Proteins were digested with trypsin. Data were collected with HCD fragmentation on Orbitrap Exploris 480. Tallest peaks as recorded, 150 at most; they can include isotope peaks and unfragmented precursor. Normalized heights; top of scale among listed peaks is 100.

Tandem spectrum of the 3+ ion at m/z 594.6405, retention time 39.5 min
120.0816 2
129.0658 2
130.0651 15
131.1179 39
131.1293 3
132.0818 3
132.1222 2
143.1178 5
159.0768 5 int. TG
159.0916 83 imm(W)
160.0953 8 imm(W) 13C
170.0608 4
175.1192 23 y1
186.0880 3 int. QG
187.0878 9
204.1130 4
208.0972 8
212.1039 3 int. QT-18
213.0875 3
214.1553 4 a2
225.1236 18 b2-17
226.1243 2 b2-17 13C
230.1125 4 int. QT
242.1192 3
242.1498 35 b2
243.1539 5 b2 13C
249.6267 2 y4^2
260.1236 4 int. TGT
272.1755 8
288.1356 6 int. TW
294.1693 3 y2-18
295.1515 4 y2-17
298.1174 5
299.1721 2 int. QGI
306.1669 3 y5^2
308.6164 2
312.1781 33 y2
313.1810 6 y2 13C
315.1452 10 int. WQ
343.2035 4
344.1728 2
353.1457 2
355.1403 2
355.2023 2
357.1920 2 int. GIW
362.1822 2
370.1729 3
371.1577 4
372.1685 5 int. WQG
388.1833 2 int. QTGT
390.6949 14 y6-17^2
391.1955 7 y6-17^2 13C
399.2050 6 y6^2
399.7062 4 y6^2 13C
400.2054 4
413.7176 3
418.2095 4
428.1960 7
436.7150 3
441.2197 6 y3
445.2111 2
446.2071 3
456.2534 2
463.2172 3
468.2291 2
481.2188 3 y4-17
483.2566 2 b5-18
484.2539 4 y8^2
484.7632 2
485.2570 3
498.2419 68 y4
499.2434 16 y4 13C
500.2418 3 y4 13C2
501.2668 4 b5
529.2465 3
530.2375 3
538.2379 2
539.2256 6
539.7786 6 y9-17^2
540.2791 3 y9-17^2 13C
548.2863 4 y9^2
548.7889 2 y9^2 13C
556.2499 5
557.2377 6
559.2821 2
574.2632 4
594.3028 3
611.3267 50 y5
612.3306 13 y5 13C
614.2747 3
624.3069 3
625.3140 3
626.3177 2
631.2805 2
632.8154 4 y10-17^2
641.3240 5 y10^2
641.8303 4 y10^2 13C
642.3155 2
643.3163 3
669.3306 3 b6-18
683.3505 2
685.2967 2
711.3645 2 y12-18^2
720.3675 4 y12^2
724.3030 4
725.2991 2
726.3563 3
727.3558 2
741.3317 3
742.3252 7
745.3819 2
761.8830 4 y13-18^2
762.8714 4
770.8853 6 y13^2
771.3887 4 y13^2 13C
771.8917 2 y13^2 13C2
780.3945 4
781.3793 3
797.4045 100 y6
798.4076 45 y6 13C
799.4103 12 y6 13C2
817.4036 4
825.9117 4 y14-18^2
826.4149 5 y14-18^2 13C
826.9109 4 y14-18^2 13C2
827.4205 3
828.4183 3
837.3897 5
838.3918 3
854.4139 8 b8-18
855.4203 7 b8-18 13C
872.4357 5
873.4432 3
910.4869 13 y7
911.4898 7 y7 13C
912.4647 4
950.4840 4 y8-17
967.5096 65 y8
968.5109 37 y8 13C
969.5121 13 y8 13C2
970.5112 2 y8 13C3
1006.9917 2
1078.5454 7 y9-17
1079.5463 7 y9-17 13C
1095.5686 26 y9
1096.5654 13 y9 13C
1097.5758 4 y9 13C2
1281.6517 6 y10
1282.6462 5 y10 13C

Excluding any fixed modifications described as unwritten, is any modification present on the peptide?
No modification to report.

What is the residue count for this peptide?
15 residues.

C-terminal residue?
The residue is arginine (R).

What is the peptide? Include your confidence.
{"IQTGTWQGIWLGEHR": "near certain, 99%"}

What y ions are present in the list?
y1, y2, y3, y4, y5, y6, y7, y8, y9, y10, y12 and y13.

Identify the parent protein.
UPF0047 protein YjbQ (yjbQ, P0AF49, Escherichia coli), residues 109 to 123.

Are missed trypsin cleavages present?
It has none.